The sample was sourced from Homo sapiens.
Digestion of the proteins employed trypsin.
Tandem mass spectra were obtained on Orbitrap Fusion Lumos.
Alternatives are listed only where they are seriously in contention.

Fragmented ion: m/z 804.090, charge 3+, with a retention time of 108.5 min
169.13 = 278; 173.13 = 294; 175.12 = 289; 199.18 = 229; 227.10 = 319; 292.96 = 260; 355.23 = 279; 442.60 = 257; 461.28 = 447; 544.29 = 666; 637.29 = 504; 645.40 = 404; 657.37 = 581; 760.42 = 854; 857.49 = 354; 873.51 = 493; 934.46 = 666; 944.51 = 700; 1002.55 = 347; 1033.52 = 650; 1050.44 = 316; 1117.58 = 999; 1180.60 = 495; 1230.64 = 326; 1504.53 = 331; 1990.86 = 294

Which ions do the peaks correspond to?
175.12 -> y1, 461.28 -> y4, 645.40 -> y6, 760.42 -> y7, 873.51 -> y8, 1002.55 -> y9, 1117.58 -> y10, 637.29 -> b6, 934.46 -> b9, 1033.52 -> b10, 1180.60 -> b11

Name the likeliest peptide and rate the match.
VAEEHAPSIVFIDEIDAIGTKR (confidence 0.99)